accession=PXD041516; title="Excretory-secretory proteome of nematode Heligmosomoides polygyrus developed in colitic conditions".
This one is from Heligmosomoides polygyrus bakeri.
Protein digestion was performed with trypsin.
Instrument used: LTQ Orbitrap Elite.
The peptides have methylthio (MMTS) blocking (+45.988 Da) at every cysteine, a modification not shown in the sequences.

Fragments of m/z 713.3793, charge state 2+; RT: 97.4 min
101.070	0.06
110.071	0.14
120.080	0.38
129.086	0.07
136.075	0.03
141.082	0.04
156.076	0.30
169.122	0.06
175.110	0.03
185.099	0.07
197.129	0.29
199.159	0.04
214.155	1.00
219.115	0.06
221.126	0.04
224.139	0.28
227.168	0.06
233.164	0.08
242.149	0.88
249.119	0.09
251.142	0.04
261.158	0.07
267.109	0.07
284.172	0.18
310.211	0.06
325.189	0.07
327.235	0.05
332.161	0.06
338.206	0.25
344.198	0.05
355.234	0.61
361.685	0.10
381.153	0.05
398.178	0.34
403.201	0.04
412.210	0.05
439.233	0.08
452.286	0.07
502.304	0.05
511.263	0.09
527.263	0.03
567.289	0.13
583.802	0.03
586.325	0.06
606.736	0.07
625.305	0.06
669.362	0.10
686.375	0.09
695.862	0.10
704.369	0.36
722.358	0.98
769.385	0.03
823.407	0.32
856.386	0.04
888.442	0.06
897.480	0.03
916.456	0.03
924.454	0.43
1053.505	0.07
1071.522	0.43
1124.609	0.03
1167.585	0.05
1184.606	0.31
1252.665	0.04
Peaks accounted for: [(156.076, "y1"), (398.178, "y3"), (511.263, "y4"), (625.305, "y5"), (722.358, "y6"), (361.685, "y6^2+"), (823.407, "y7"), (412.210, "y7^2+"), (924.454, "y8"), (1071.522, "y9"), (1184.606, "y10"), (242.149, "b2"), (355.234, "b3"), (502.304, "b4"), (267.109, "y2-NH3"), (381.153, "y3-NH3"), (403.201, "y7-H2O^2+"), (1053.505, "y9-H2O"), (527.263, "y9-H2O^2+"), (1167.585, "y10-NH3"), (583.802, "y10-H2O^2+"), (224.139, "b2-H2O"), (338.206, "b3-NH3"), (586.325, "b5-NH3"), (897.480, "b8-H2O"), (1124.609, "b10-H2O"), (1252.665, "b11-H2O"), (101.070, "a1"), (214.155, "a2"), (704.369, "precursor-H2O^2+"), (233.164, "internal LF-CO"), (261.158, "internal LF"), (325.189, "internal PNI"), (439.233, "internal PNIN"), (567.289, "internal PNINQ"), (110.071, "imm H"), (120.080, "imm F")]
First choice: QLLFTTPNINQH (high)
PTMs: none
Chemical formula: C64H100N18O19
Calculated mass: 1424.7412 Da
Share of listed intensity explained: 82%
Protein: Fructose-bisphosphate aldolase (HPBE_LOCUS19354, A0A3P8F538)
Position in protein: 65-76
Precursor neutral mass: 1424.744 Da